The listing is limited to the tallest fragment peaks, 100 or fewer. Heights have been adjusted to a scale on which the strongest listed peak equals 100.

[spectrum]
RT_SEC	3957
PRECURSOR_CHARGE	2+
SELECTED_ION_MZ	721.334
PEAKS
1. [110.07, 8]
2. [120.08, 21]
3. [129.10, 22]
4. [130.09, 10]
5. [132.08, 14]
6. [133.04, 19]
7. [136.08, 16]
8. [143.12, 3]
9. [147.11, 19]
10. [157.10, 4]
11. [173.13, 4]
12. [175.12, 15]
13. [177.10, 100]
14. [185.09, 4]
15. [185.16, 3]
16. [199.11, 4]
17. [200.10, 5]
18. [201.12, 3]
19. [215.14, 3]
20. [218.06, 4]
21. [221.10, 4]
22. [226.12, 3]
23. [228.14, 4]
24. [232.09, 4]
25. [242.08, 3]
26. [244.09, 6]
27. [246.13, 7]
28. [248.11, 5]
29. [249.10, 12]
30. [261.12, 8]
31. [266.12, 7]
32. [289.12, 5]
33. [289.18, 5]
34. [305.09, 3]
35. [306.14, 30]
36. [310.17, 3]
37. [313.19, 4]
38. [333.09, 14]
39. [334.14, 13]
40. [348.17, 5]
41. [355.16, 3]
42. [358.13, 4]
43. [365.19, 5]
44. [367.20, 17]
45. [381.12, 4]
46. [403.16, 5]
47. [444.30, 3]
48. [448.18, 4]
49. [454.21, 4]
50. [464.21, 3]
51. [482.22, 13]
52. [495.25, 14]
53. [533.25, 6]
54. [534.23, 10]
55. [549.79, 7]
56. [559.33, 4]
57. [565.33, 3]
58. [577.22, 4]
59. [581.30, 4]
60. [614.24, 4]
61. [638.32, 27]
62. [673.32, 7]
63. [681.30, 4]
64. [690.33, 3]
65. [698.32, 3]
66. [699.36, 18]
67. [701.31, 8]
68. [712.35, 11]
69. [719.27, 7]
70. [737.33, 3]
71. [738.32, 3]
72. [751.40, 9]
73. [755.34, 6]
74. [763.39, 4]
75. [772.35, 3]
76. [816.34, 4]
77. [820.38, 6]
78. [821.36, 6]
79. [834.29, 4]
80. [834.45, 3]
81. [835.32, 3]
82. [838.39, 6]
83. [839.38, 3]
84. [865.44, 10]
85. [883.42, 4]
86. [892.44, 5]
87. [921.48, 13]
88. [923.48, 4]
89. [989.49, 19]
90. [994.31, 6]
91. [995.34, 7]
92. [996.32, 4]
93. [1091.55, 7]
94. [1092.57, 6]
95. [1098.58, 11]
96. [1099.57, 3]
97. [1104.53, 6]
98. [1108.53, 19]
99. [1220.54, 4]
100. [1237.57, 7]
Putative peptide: [Carbamidomethyl]-FENENIGVDGYK
Estimated probability: 85%
Other possibilities: other (confidence 15%)
Modifications: carbamidomethylation on the N-terminus
Calculated monoisotopic mass: 1440.6521 Da
Explained intensity: 44%
Backbone bonds with an ion: 11 of 11
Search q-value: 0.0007
From protein: Uncharacterized protein (GEV33_010524, A0A8J6HDV0)
Observed mass: 1440.653 Da
Order not fixed by the main ion series: none
Annotated peaks: 120.08 imm. F; 129.10 y1-H2O; 130.09 y1-NH3; 136.08 imm. Y; 147.11 y1; 157.10 internal-GV; 177.10 a1; 228.14 internal-NI; 244.09 internal-EN; 306.14 a2; 310.17 y2; 334.14 b2; 367.20 y3; 448.18 b3; 464.21 y4-H2O; 482.22 y4; 577.22 b4; 581.30 y5; 638.32 y6; 751.40 y7; 865.44 y8; 1108.53 y10; 1220.54 y11-NH3; 1237.57 y11

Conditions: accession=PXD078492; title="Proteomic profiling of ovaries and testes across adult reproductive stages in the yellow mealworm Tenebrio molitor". The sample under study is from Tenebrio molitor. Experimental condition: material: ovary; time: 1 days post-eclosion. Digested with trypsin. Acquired on Q Exactive HF with HCD.